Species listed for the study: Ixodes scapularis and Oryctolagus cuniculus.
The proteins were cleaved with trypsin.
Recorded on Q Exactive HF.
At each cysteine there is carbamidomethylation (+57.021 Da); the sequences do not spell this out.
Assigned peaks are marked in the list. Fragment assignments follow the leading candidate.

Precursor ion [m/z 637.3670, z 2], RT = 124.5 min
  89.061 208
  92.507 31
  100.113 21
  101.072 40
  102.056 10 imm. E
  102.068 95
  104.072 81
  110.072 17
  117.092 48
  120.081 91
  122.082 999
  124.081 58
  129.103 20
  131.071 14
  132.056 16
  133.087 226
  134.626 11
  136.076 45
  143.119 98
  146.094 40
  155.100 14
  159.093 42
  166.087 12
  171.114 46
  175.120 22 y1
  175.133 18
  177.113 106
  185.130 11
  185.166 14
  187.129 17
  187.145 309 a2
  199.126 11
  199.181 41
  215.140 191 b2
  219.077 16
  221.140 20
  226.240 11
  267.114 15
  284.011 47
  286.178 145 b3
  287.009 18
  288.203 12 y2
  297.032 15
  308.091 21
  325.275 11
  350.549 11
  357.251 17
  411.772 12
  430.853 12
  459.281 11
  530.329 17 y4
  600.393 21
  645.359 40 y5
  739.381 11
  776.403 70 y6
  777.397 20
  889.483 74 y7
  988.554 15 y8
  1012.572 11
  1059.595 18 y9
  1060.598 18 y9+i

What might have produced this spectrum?
TLAVLMDEILR
Reliability: 99%
Runners-up: none in contention

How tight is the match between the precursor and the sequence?
Taking 637.3629 as the calculated m/z, the error equals +6.5 ppm.

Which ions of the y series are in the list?
y1, y2, y4, y5, y6, y7, y8 and y9.

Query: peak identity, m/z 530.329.
The ion y4 gives the peak at m/z 530.329; it corresponds to the last 4 residues (EILR), charge 1+.

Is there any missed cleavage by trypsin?
Zero missed sites.